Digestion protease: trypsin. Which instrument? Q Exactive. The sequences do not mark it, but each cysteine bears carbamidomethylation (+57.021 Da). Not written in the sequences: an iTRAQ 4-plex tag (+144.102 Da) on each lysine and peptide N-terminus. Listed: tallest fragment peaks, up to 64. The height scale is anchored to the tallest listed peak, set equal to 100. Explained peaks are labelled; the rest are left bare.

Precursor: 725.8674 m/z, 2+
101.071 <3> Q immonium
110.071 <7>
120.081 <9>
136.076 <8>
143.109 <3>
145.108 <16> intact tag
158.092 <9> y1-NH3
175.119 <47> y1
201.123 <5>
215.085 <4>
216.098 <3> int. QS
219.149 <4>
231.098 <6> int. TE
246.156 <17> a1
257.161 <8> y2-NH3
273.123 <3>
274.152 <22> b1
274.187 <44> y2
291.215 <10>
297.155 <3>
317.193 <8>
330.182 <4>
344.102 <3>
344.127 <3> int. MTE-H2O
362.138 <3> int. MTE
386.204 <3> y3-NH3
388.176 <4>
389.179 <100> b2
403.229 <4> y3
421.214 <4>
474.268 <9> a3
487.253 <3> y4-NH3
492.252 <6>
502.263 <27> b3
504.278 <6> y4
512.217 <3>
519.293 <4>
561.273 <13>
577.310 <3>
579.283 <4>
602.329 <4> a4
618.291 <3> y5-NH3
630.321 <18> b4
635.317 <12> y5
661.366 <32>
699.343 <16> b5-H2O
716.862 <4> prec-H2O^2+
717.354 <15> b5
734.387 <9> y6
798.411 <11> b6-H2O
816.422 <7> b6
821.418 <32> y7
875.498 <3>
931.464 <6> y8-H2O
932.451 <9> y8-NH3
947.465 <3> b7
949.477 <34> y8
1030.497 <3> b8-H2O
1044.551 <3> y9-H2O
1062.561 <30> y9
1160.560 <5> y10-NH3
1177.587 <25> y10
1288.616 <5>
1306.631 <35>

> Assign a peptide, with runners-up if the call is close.
1. EDIQSVMTEVR (0.99)

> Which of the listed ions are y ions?
y1, y2, y3, y4, y5, y6, y7, y8, y9 and y10.

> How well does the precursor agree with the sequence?
The m/z should be 725.8700 in theory, so the error is -3.6 ppm.